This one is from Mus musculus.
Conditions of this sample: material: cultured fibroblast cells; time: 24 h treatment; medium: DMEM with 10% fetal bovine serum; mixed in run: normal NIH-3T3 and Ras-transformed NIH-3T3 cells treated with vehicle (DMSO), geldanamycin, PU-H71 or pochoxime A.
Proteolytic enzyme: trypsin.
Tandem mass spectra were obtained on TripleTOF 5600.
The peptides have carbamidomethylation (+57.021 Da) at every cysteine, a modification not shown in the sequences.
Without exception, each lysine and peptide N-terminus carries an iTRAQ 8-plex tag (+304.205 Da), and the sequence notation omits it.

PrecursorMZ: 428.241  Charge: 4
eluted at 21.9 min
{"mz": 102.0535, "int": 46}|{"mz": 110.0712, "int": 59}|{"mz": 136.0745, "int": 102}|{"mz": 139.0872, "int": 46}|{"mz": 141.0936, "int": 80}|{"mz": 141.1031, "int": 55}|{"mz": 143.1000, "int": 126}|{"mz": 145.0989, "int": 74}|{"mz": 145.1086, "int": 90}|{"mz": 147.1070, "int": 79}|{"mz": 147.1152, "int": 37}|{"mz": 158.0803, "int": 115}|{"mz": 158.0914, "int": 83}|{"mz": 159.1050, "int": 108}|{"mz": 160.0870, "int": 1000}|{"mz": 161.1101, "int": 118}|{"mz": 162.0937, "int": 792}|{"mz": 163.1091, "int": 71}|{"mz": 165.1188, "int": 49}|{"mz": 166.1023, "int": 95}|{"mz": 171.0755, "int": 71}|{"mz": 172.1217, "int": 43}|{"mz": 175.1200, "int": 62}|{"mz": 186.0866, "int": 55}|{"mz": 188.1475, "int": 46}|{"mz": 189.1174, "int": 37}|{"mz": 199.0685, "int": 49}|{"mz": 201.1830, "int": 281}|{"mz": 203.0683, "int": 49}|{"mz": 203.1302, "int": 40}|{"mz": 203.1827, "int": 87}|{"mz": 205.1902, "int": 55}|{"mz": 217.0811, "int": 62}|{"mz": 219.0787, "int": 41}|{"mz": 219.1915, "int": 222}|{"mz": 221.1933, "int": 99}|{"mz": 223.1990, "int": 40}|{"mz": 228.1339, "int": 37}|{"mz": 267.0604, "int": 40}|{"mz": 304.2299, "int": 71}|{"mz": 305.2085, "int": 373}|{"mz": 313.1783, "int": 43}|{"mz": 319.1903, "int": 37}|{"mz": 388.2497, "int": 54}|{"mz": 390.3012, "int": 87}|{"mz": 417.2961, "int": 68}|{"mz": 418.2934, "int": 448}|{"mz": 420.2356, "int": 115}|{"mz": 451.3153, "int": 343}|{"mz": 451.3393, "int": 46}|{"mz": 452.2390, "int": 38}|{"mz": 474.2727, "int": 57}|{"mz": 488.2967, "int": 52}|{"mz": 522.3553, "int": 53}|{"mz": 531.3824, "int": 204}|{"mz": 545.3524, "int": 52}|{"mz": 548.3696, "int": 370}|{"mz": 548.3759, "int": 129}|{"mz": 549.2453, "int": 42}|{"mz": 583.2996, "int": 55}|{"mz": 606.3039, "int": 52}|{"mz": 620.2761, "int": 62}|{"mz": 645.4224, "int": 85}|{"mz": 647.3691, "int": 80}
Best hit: IINADSEDPK, secure
Modifications: only the fixed ones
Molecular formula: C60[13C]14H124N18[15N]2O25
Bonds covered: 5 of 9
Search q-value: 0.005
Observed mass: 1708.935 Da
Fragment ions:
{"mz": 102.0535, "int": 46} [immonium E]|{"mz": 110.0712, "int": 59} [unknown]|{"mz": 136.0745, "int": 102} [unknown]|{"mz": 139.0872, "int": 46} [unknown]|{"mz": 141.0936, "int": 80} [unknown]|{"mz": 141.1031, "int": 55} [unknown]|{"mz": 143.1000, "int": 126} [unknown]|{"mz": 145.0989, "int": 74} [unknown]|{"mz": 145.1086, "int": 90} [unknown]|{"mz": 147.1070, "int": 79} [unknown]|{"mz": 147.1152, "int": 37} [unknown]|{"mz": 158.0803, "int": 115} [unknown]|{"mz": 158.0914, "int": 83} [unknown]|{"mz": 159.1050, "int": 108} [unknown]|{"mz": 160.0870, "int": 1000} [unknown]|{"mz": 161.1101, "int": 118} [unknown]|{"mz": 162.0937, "int": 792} [unknown]|{"mz": 163.1091, "int": 71} [unknown]|{"mz": 165.1188, "int": 49} [unknown]|{"mz": 166.1023, "int": 95} [unknown]|{"mz": 171.0755, "int": 71} [unknown]|{"mz": 172.1217, "int": 43} [unknown]|{"mz": 175.1200, "int": 62} [unknown]|{"mz": 186.0866, "int": 55} [unknown]|{"mz": 188.1475, "int": 46} [unknown]|{"mz": 189.1174, "int": 37} [unknown]|{"mz": 199.0685, "int": 49} [unknown]|{"mz": 201.1830, "int": 281} [unknown]|{"mz": 203.0683, "int": 49} [unknown]|{"mz": 203.1302, "int": 40} [unknown]|{"mz": 203.1827, "int": 87} [unknown]|{"mz": 205.1902, "int": 55} [unknown]|{"mz": 217.0811, "int": 62} [unknown]|{"mz": 219.0787, "int": 41} [unknown]|{"mz": 219.1915, "int": 222} [unknown]|{"mz": 221.1933, "int": 99} [unknown]|{"mz": 223.1990, "int": 40} [unknown]|{"mz": 228.1339, "int": 37} [unknown]|{"mz": 267.0604, "int": 40} [unknown]|{"mz": 304.2299, "int": 71} [unknown]|{"mz": 305.2085, "int": 373} [unknown]|{"mz": 313.1783, "int": 43} [unknown]|{"mz": 319.1903, "int": 37} [unknown]|{"mz": 388.2497, "int": 54} [unknown]|{"mz": 390.3012, "int": 87} [a1+]|{"mz": 417.2961, "int": 68} [unknown]|{"mz": 418.2934, "int": 448} [b1+]|{"mz": 420.2356, "int": 115} [unknown]|{"mz": 451.3153, "int": 343} [y1+]|{"mz": 451.3393, "int": 46} [unknown]|{"mz": 452.2390, "int": 38} [unknown]|{"mz": 474.2727, "int": 57} [unknown]|{"mz": 488.2967, "int": 52} [unknown]|{"mz": 522.3553, "int": 53} [unknown]|{"mz": 531.3824, "int": 204} [b2+]|{"mz": 545.3524, "int": 52} [unknown]|{"mz": 548.3696, "int": 370} [y2+]|{"mz": 548.3759, "int": 129} [unknown]|{"mz": 549.2453, "int": 42} [unknown]|{"mz": 583.2996, "int": 55} [unknown]|{"mz": 606.3039, "int": 52} [unknown]|{"mz": 620.2761, "int": 62} [unknown]|{"mz": 645.4224, "int": 85} [b3+]|{"mz": 647.3691, "int": 80} [unknown]